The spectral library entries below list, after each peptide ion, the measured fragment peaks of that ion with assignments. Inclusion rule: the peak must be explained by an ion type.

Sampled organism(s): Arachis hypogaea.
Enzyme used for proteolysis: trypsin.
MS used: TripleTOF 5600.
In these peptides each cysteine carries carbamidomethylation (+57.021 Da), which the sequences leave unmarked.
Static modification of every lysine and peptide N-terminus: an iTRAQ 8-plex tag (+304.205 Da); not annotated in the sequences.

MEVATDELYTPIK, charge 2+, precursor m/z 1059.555
mz = 408.258, i = 115, ion = a1
mz = 436.253, i = 435, ion = b1
mz = 451.324, i = 999, ion = y1
mz = 537.302, i = 127, ion = a2
mz = 564.398, i = 232, ion = y2
mz = 565.286, i = 422, ion = b2
mz = 636.372, i = 272, ion = a3
mz = 661.454, i = 805, ion = y3
mz = 664.351, i = 260, ion = b3
mz = 735.387, i = 286, ion = b4
mz = 762.497, i = 224, ion = y4
mz = 951.494, i = 227, ion = b6
mz = 1050.572, i = 175, ion = p-H2O 2+
mz = 1080.511, i = 303, ion = b7
mz = 1193.587, i = 160, ion = b8
mz = 1356.642, i = 181, ion = b9
mz = 1383.772, i = 119, ion = y9
mz = 1439.699, i = 127, ion = b10-H2O
mz = 1454.807, i = 111, ion = y10
mz = 1457.698, i = 389, ion = b10
Confidence in the match: firm

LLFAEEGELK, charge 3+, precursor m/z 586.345
mz = 102.054, i = 137, ion = immonium E
mz = 305.210, i = 226, ion = cleaved tag
mz = 390.299, i = 64, ion = a1
mz = 418.293, i = 631, ion = b1
mz = 451.312, i = 999, ion = y1
mz = 531.386, i = 345, ion = b2
mz = 564.399, i = 217, ion = y2
mz = 605.314, i = 59, ion = y8-NH3 2+
mz = 650.464, i = 53, ion = a3
mz = 678.448, i = 232, ion = b3
mz = 878.534, i = 65, ion = b5
mz = 879.509, i = 108, ion = y5
Confidence in the match: firm

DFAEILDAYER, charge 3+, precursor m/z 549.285
mz = 136.073, i = 391, ion = immonium Y
mz = 158.090, i = 59, ion = y1-NH3
mz = 175.116, i = 351, ion = y1
mz = 187.070, i = 40, ion = DA internal
mz = 201.086, i = 42, ion = AE internal
mz = 201.122, i = 75, ion = LD-CO internal
mz = 229.118, i = 140, ion = LD internal
mz = 235.106, i = 65, ion = AY internal
mz = 265.118, i = 96, ion = YE-CO internal
mz = 287.131, i = 94, ion = y2-NH3
mz = 293.112, i = 91, ion = YE internal
mz = 300.157, i = 65, ion = LDA internal
mz = 304.158, i = 72, ion = y2
mz = 305.214, i = 58, ion = cleaved tag
mz = 342.200, i = 36, ion = ILD internal
mz = 420.238, i = 999, ion = b1
mz = 450.198, i = 66, ion = y3-NH3
mz = 467.220, i = 69, ion = y3
mz = 521.227, i = 32, ion = y4-NH3
mz = 538.267, i = 656, ion = y4
mz = 539.312, i = 239, ion = a2
mz = 567.307, i = 545, ion = b2
mz = 610.357, i = 110, ion = a3
mz = 636.254, i = 21, ion = y5-NH3
mz = 638.343, i = 513, ion = b3
mz = 653.296, i = 672, ion = y5
mz = 749.372, i = 24, ion = b4-H2O
mz = 766.378, i = 336, ion = y6
mz = 767.390, i = 828, ion = b4
mz = 879.459, i = 81, ion = y7
mz = 880.474, i = 127, ion = b5
mz = 990.498, i = 37, ion = y8-H2O
mz = 1008.484, i = 55, ion = y8
Confidence in the match: firm